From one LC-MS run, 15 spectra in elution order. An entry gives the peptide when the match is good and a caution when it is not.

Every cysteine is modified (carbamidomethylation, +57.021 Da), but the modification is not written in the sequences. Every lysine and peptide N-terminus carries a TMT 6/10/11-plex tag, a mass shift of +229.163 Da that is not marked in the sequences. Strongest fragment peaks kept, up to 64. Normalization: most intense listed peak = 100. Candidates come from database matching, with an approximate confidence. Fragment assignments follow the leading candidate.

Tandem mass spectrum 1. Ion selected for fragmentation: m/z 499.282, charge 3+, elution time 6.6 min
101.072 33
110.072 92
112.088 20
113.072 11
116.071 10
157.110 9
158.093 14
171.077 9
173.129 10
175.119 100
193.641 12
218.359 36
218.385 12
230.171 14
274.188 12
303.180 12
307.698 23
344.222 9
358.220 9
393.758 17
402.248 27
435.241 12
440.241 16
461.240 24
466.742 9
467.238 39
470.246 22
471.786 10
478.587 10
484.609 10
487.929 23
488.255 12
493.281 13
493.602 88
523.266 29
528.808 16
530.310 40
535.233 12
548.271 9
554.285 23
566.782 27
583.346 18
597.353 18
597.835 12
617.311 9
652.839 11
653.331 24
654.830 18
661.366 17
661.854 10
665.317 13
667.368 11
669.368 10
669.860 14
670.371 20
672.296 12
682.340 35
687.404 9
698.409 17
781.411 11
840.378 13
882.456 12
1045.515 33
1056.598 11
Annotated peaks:
y1 175.119
y2 303.180
y3 440.241
y4 554.285
y5 682.340
y6 781.411
y7 882.456
b1^2 193.641
b3^2 307.698
b4^2 358.220
b6^2 471.786
b7 1056.598
b7^2 528.808
b9^2 661.366
y1-H2O 157.110
y1-NH3 158.093
y5-NH3 665.317
b3-NH3 597.353
b4-NH3 698.409
p-H2O^3 493.281
p-NH3^3 493.602
immonium Q 101.072
immonium H 110.072
immonium R-NH3 112.088
intact tag 230.171
Hits:
1. RVETVQNHQR: confident, 99%
Chemical formula: C59[13C]4H107N22[15N]O19
Protein match: Intraflagellar transport protein 81 homolog (Ift81, P83829)
Residues: 195-204
Taxon: Rattus norvegicus

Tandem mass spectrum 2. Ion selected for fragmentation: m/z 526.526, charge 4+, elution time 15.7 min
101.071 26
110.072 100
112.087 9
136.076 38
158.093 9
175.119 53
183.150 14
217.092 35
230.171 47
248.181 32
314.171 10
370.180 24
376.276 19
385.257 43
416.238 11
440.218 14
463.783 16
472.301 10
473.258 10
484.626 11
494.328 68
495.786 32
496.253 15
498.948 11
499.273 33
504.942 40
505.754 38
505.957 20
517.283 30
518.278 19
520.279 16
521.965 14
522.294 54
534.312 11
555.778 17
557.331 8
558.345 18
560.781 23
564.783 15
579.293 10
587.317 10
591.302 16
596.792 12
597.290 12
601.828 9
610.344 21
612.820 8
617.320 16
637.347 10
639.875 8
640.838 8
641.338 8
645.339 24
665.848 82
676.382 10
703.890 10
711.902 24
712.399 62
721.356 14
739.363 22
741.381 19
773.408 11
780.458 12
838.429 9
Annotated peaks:
y1 175.119
y5 579.293
y8^2 496.253
y9^2 560.781
y10^2 617.320
y11^2 665.848
b2 416.238
b3 517.283
b4 645.339
b5 773.408
y1-NH3 158.093
y12-NH3^2 721.356
b3-H2O 499.273
immonium Q 101.071
immonium R-NH3 112.087
immonium Y 136.076
intact tag 230.171
Hits:
1. EGTQQPIEQQRPSGYR: confident, 99%
Chemical formula: C86[13C]4H144N27[15N]O30
Protein match: Immunoglobulin superfamily member 1 (Igsf1, Q925N6)
Residues: 1085-1100
Taxon: Rattus norvegicus
Likely interfering peptide: HEAGDVMGGHAIR/3 at m/z 526.94, with y6 610.344, b5 739.363, y7 741.381, b6 838.429

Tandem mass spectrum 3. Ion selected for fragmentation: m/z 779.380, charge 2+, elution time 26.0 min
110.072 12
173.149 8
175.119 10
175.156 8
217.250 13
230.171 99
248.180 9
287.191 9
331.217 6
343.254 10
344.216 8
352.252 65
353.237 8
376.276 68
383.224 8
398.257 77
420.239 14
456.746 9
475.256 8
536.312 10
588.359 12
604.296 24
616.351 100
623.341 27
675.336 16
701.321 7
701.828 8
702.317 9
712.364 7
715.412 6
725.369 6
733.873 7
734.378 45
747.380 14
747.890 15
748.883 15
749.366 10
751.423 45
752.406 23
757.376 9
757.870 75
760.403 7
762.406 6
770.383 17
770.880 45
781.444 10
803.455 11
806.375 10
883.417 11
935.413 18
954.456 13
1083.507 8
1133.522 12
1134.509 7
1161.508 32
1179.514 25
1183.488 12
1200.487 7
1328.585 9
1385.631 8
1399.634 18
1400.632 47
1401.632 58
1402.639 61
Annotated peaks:
y1 376.276
y2 536.312
y3 623.341
y5 883.417
y6 954.456
y7 1083.507
b1 287.191
b2 344.216
b3 475.256
b4 604.296
b5 675.336
b6 806.375
b7 935.413
y4-H2O 734.378
p-H2O^2 770.383
intact tag 230.171
Hits:
1. GGMEAMESCK: confident, 99%
Chemical formula: C57[13C]8H110N14[15N]2O21S3
Protein match: U6 small nuclear RNA (adenine-(43)-N(6))-methyltransferase (Mettl16, D3Z9M1)
Residues: 472-481
Taxon: Rattus norvegicus

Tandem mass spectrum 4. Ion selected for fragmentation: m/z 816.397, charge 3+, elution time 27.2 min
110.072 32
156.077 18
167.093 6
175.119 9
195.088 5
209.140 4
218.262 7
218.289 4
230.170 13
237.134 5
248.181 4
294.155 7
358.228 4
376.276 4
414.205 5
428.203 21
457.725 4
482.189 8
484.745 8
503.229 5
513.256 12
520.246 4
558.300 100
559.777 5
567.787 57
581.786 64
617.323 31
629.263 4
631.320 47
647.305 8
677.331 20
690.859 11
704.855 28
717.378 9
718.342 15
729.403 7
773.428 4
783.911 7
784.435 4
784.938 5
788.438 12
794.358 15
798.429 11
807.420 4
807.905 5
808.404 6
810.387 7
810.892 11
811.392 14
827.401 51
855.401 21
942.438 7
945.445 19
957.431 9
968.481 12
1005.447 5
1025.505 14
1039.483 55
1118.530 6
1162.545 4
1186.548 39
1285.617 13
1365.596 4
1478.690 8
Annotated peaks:
y1 175.119
y5 558.300
y8 827.401
y8^2 414.205
y9 942.438
y10 1039.483
y10^2 520.246
y11 1186.548
y12 1285.617
b1 358.228
b3 647.305
b4 718.342
b5 855.401
b5^2 428.203
b6 968.481
b6^2 484.745
b7 1025.505
b7^2 513.256
b8^2 581.786
b9^2 631.320
b10^2 704.855
b12^2 810.892
b15^2 945.445
p-H2O^3 810.387
internal GH-CO 167.093
internal GH 195.088
internal HV-CO 209.140
internal HV 237.134
internal GHV 294.155
internal PDGPD 482.189
immonium H 110.072
intact tag 230.170
b12^2 isotope 811.392
Hits:
1. QCEAHLGHVFPDGPDPTGQR: confident, 99%
Chemical formula: C102[13C]4H160N31[15N]O33S
Protein match: Methionine-R-sulfoxide reductase B2, mitochondrial (Msrb2, Q4FZX5)
Residues: 140-159
Taxon: Rattus norvegicus

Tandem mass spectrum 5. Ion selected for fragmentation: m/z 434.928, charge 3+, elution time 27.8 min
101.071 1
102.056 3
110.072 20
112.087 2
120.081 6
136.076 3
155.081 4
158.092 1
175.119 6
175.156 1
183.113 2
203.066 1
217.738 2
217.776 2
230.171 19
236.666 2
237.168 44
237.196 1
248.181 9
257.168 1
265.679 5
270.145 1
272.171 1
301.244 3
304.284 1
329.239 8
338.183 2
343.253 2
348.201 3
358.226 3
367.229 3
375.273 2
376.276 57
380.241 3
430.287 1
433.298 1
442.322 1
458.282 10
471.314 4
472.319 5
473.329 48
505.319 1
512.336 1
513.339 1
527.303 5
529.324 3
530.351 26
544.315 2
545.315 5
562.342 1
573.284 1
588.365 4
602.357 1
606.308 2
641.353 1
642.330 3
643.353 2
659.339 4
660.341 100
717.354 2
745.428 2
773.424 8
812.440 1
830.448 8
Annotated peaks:
y1 376.276
y2 473.329
y2^2 237.168
y3 530.351
y3^2 265.679
b1 329.239
b2 458.282
b3 545.315
b4 660.341
b5 773.424
b6 830.448
y3-H2O 512.336
y3-NH3^2 257.168
b3-H2O 527.303
b4-H2O 642.330
b6-H2O 812.440
a1 301.244
a2 430.287
a5 745.428
internal GP 155.081
internal SD 203.066
immonium E 102.056
intact tag 230.171
Hits:
1. VESDLGPK: confident, 99%
Chemical formula: C52[13C]8H101N11[15N]2O18
Protein match: Heparan sulfate proteoglycan 2 (Hspg2, F1LTJ5)
Residues: 2134-2141
Taxon: Rattus norvegicus

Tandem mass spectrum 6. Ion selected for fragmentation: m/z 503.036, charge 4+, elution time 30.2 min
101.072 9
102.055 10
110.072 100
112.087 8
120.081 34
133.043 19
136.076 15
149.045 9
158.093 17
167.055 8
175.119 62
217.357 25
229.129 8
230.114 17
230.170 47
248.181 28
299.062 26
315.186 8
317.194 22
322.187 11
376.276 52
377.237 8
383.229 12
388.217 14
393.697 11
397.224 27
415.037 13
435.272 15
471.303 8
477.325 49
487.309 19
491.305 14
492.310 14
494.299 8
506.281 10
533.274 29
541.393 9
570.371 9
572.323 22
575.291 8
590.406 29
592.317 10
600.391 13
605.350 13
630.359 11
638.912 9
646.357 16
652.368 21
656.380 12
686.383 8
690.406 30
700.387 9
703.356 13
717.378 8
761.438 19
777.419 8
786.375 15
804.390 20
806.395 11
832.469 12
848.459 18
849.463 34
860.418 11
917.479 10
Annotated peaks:
y1 376.276
y7^2 652.368
b1 377.237
b2 506.281
b3 605.350
y2-H2O 487.309
b8-H2O^2 686.383
immonium E 102.055
immonium F 120.081
intact tag 230.170
Hits:
1. FEVTPNDKDEK: probable, 90%
Chemical formula: C81[13C]12H148N17[15N]3O28
Likely interfering peptide: DSTLCQHLFR/3 at m/z 502.60, with y1 175.119, y2 322.187, y3 435.272, b3 533.274, b4 646.357, y5 700.387, b5 806.395, y6 860.418

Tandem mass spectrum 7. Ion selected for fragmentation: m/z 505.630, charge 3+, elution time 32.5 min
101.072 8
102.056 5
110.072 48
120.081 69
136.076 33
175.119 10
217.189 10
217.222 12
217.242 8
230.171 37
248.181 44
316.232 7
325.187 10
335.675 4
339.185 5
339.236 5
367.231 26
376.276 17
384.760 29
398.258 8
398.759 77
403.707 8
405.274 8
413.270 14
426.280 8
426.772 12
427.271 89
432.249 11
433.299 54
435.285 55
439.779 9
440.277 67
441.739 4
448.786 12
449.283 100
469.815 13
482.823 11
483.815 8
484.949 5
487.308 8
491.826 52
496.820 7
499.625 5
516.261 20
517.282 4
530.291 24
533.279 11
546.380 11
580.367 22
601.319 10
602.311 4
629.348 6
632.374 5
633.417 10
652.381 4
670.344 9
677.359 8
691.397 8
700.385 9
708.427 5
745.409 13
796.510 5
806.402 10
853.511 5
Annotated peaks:
y1 376.276
y2 433.299
y3 546.380
y4 633.417
b4 745.409
b5^2 441.739
p-H2O^3 499.625
immonium E 102.056
immonium H 110.072
intact tag 230.171
Hits:
1. WTVEHSLGK: probable, 90%
Chemical formula: C64[13C]8H113N15[15N]2O18
Protein match: Ubiquinol-cytochrome c reductase complex assembly factor 4 (Uqcc4, D4ACY1)
Residues: 64-72
Taxon: Rattus norvegicus
Likely interfering peptide: GNDIAFHFNPR/3 at m/z 506.27, with y1 175.119, b3 516.261, b4 629.348, y5 670.344, b5 700.385

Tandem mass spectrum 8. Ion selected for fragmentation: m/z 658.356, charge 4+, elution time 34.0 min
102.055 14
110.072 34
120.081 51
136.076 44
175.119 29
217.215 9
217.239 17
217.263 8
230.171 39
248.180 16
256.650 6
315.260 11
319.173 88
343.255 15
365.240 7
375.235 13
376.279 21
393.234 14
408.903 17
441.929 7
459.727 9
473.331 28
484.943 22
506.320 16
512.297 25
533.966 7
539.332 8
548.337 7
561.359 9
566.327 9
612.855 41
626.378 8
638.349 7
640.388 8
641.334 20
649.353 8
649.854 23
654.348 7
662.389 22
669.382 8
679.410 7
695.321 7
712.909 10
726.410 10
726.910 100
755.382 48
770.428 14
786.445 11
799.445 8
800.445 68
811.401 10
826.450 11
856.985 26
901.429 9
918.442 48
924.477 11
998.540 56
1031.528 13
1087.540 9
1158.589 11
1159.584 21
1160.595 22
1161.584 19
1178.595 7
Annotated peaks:
y1 175.119
y3 375.235
y4 512.297
y4^2 256.650
y5 641.334
y6 755.382
y7 918.442
y7^2 459.727
y8 1031.528
y9 1178.595
b1 343.255
b5^2 548.337
b6^2 612.855
b6^3 408.903
b7^2 662.389
b7^3 441.929
b8^2 726.910
b8^3 484.943
b9^2 800.445
b9^3 533.966
b10^2 856.985
y9-H2O 1160.595
y9-NH3 1161.584
b5-H2O^2 539.332
a1 315.260
immonium E 102.055
immonium H 110.072
immonium F 120.081
immonium Y 136.076
intact tag 230.171
Hits:
1. LHKEEEVEFLYNEHTVR: confident, 99%
Chemical formula: C113[13C]8H186N28[15N]2O35
Protein match: Isoleucine--tRNA ligase, cytoplasmic (Iars1, F1LS86)
Residues: 670-686
Taxon: Rattus norvegicus
Likely interfering peptide: YIYTIDGSR/2 at m/z 658.86, with y3 319.173, b2 506.320, b3 669.382, b4 770.428, y7 811.401, y8 924.477, b6 998.540

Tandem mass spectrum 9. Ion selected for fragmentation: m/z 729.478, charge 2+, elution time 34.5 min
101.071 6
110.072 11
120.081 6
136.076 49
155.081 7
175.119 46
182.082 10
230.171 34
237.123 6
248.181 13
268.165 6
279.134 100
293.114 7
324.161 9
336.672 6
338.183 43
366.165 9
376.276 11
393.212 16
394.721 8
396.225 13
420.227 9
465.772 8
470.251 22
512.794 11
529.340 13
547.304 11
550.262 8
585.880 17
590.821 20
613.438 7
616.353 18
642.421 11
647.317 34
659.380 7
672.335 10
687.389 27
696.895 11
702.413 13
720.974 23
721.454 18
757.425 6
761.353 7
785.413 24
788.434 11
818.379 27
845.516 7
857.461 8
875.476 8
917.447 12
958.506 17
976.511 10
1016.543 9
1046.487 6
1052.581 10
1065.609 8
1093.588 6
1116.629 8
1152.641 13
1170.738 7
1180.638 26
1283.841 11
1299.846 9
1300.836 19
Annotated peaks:
y1 175.119
y5 613.438
b3 845.516
b5^2 529.340
b6 1170.738
b6^2 585.880
b7 1283.841
b7^2 642.421
p-NH3^2 720.974
intact tag 230.171
Hits:
1. KEEVLILR: probable, 90%
Chemical formula: C61[13C]8H122N14[15N]2O17

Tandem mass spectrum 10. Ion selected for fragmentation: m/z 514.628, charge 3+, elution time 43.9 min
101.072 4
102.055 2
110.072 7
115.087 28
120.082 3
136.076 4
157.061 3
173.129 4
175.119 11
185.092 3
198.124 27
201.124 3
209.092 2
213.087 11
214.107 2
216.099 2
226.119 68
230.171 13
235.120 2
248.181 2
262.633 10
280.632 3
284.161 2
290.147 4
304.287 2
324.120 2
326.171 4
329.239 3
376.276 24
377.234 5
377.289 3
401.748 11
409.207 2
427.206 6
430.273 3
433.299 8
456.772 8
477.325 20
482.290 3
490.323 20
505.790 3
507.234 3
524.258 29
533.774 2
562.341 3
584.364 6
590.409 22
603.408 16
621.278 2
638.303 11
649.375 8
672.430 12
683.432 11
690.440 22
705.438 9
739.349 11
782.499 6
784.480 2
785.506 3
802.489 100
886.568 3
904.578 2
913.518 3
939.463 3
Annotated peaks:
y1 175.119
y2 290.147
y3 427.206
y3^2 214.107
y4 524.258
y4^2 262.633
y5 638.303
y6 739.349
y8 939.463
b2 490.323
b3 603.408
b4 690.440
b6 904.578
y4-NH3 507.234
y5-NH3 621.278
b4-H2O 672.430
b5-H2O 785.506
b6-H2O 886.568
immonium H 110.072
immonium F 120.082
intact tag 230.171
Hits:
1. FLISLTNPHDR: confident, 99%
Chemical formula: C67[13C]4H113N18[15N]O19
Protein match: Golgi brefeldin A resistant guanine nucleotide exchange factor 1 (Gbf1, F1M8X9)
Residues: 411-421
Taxon: Rattus norvegicus

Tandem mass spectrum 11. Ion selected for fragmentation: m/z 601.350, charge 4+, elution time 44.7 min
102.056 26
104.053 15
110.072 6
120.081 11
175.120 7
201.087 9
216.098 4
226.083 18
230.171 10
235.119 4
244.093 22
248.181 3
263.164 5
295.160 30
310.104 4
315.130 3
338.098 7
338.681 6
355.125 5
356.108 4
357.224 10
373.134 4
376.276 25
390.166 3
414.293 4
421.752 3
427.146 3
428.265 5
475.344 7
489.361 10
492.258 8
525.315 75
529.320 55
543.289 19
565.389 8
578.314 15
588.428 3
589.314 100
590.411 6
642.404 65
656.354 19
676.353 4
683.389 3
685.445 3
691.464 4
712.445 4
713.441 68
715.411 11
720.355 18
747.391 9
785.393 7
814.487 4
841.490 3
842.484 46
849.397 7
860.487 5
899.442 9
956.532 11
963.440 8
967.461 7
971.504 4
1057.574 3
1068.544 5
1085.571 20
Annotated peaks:
y1 376.276
y2 475.344
y3 588.428
y10^2 715.411
b3 529.320
b4 676.353
b5 747.391
y4-NH3 685.445
b5-CH4SO 683.389
immonium E 102.056
immonium M 104.053
immonium H 110.072
intact tag 230.171
Hits:
1. GLEM(ox)ALLPHLQDHNLVK: confident, 99%
Chemical formula: C102[13C]8H182N26[15N]2O29S
Protein match: Conserved oligomeric Golgi complex subunit 7 (Cog7, Q3T1G7)
Residues: 327-343
Taxon: Rattus norvegicus

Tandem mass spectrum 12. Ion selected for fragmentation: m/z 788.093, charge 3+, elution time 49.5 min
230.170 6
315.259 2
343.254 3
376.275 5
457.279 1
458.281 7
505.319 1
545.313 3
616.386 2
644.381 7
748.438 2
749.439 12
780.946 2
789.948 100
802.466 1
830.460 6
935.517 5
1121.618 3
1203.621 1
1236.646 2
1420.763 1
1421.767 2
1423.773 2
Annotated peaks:
b1 343.254
a1 315.259
intact tag 230.170
Hits:
1. LQNLDALSNLTVLSM(ox)QSNR: possible, 60%
2. other: possible, 40%

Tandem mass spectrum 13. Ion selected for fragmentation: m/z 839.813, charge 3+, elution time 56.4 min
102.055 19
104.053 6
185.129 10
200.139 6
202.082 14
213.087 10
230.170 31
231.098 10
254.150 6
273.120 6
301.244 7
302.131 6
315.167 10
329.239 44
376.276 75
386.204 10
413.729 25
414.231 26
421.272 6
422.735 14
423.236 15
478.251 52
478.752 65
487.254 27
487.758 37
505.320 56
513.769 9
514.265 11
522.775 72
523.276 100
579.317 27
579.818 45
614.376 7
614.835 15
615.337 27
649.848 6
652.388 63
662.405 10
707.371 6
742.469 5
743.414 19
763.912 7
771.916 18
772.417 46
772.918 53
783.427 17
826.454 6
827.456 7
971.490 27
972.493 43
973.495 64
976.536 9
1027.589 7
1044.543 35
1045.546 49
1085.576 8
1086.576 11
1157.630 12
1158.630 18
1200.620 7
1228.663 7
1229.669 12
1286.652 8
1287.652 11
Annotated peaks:
y1 376.276
y4 662.405
b5 742.469
b8 1027.589
intact tag 230.170
Hits:
1. QLASLVADLQSSVSNLSQAK: possible, 60%
2. other: possible, 40%
Likely interfering peptide: VPSTETEALASNLMGMFEK/3 at m/z 838.44, with y2 505.320, y3 652.388, b5 743.414, y4 783.427, y6 971.490, b8 1044.543, b9 1157.630, b10 1228.663

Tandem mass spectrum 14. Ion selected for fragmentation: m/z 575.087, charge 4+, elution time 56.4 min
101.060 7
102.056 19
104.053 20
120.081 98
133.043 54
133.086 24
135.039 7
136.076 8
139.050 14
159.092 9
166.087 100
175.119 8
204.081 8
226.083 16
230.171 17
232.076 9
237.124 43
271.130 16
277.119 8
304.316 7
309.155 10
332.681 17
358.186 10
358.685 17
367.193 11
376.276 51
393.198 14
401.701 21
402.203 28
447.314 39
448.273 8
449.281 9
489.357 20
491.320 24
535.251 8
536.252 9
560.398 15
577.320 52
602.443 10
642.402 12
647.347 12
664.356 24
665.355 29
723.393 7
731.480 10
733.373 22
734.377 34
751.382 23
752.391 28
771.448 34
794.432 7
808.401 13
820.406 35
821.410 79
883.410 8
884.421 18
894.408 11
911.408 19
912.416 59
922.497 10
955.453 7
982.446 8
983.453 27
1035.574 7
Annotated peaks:
y1 376.276
y2 447.314
y3 560.398
y7^2 491.320
b4 642.402
b5 771.448
immonium E 102.056
immonium M 104.053
intact tag 230.171
Hits:
1. AVLEELMEATPPNLLAK: probable, 90%
Chemical formula: C98[13C]8H179N21[15N]2O30S
Protein match: Serine/threonine-protein kinase SMG1 (Smg1, A0A8I6GK52)
Residues: 2280-2296
Taxon: Rattus norvegicus
Likely interfering peptide: FAESSCAF/2 at m/z 574.27, with y1 166.087, y2 237.124, b2 448.273, b3 577.320, b4 664.356, b5 751.382, b7 982.446

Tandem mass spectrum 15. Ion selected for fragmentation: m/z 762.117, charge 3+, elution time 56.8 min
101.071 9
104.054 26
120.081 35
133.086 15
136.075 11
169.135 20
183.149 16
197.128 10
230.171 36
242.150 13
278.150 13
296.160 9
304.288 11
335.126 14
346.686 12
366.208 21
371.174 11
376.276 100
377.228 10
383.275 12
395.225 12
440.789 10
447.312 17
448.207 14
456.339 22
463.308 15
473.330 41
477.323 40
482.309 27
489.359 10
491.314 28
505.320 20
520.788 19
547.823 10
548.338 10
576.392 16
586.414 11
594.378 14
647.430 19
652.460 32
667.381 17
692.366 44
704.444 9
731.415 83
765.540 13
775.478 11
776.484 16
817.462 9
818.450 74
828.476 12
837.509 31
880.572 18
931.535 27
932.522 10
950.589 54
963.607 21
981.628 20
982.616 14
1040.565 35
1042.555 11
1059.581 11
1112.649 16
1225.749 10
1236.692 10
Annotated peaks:
y1 376.276
y2 505.320
y4 731.415
y4^2 366.208
y5 818.450
y6 931.535
y7 1059.581
b2 456.339
b4 652.460
b5 765.540
b6 880.572
b7 981.628
b8 1112.649
b9 1225.749
y7-NH3 1042.555
b7-H2O 963.607
immonium Q 101.071
immonium M 104.054
intact tag 230.171
Hits:
1. LLPVIDTMLQLSPEEK: confident, 99%
Chemical formula: C98[13C]8H180N20[15N]2O30S
Protein match: GRIP and coiled-coil domain-containing protein 2 (Gcc2, D3ZZL9)
Residues: 1633-1648
Taxon: Rattus norvegicus

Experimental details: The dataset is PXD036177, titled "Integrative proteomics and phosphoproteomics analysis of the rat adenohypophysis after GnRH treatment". Material from Rattus norvegicus was analysed. Sample details: material: adenohypophysis; multiplexed conditions: negative control and GnRH (gonadorelin) treated. Protease for the digest: trypsin. MS/MS on Q Exactive HF, fragmentation by HCD.